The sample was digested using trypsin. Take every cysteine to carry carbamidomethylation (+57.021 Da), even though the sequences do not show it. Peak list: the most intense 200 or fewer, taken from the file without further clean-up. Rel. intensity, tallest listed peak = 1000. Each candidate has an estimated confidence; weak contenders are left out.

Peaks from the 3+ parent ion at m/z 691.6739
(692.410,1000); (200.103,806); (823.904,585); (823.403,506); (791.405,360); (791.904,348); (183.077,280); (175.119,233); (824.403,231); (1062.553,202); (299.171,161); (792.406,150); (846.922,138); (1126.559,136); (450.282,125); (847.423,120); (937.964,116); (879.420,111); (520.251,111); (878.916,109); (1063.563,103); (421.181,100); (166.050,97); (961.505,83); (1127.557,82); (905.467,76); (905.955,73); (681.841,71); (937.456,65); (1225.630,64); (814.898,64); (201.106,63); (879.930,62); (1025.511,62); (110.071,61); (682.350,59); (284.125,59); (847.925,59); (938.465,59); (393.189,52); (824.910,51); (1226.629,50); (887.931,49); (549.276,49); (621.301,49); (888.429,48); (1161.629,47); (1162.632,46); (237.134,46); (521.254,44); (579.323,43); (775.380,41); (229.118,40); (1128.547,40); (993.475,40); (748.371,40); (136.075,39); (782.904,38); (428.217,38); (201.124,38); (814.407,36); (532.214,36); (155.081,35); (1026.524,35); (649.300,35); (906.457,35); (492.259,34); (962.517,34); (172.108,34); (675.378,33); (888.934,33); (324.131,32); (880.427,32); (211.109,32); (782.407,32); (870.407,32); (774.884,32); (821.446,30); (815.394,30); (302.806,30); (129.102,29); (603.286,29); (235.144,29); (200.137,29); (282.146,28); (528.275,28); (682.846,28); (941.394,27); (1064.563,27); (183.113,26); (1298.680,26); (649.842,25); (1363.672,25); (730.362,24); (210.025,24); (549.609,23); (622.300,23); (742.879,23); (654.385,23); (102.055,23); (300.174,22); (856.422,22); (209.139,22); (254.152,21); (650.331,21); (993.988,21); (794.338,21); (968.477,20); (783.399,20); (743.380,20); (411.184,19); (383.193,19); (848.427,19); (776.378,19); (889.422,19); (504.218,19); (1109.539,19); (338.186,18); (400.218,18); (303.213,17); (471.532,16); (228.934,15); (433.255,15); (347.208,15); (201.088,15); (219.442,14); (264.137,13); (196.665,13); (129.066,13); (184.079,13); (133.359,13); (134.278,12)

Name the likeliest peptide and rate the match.
AQVEPGEHVTGM(+15.99)ELEFKR, probability 99%

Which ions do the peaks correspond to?
mz,ion
102.055,immonium E
110.071,immonium H
155.081,internal-PG
172.108,a2
175.119,y1
183.077,b2-NH3
183.113,internal-VT-H2O
184.079,b2-NH3+i
200.103,b2
201.106,b2+i
201.124,internal-VT
209.139,internal-HV-CO
211.109,internal-VE-H2O
229.118,internal-VE
237.134,internal-HV
282.146,b3-NH3
284.125,internal-EPG
299.171,b3
300.174,b3+i
303.213,y2
324.131,internal-GEH
383.193,internal-VEPG
400.218,a4
411.184,b4-NH3
421.181,internal-PGEH
428.217,b4
433.255,y3-NH3
450.282,y3
520.251,internal-PGEHV
521.254,internal-PGEHV+i
579.323,y4
621.301,internal-PGEHVT
622.300,internal-PGEHVT+i
649.842,y11-CH4SO²⁺
675.378,y5-NH3
681.841,y11²⁺
742.879,y13-CH4SO²⁺
743.380,y13-CH4SO²⁺+i
774.884,y13²⁺
775.380,y13²⁺+i
791.405,y14-CH4SO²⁺
791.904,y14-CH4SO²⁺+i
792.406,y14-CH4SO²⁺+2i
814.407,y14-H2O²⁺
814.898,y14-NH3²⁺
815.394,y14-NH3²⁺+i
821.446,y6
823.403,y14²⁺
823.904,y14²⁺+i
824.403,y14²⁺+2i
824.910,y14²⁺+3i
878.916,y15-H2O²⁺
879.420,y15-H2O²⁺+i
887.931,y15²⁺
888.429,y15²⁺+i
888.934,y15²⁺+2i
937.456,y16²⁺
937.964,y16²⁺+i
938.465,y16²⁺+2i
961.505,y8-CH4SO
968.477,y7
1025.511,y8
1062.553,y9-CH4SO
1063.563,y9-CH4SO+i
1064.563,y9-CH4SO+2i
1109.539,y9-NH3
1126.559,y9
1127.557,y9+i
1161.629,y10-CH4SO
1162.632,y10-CH4SO+i
1225.630,y10
1226.629,y10+i
1298.680,y11-CH4SO

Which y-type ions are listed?
y1, y2, y3, y4, y6, y7, y8, y9, y10, y11, y13, y14, y15 and y16.

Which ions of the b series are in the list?
b2, b3 and b4.

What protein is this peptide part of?
Receptor-type tyrosine-protein phosphatase S (Ptprs, B0V2N1, Mus musculus), residues 1628 to 1645; the same sequence is also encoded elsewhere (other genes: 3).

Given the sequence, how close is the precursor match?
Calculated m/z 691.6738 implies an error of +0.1 ppm.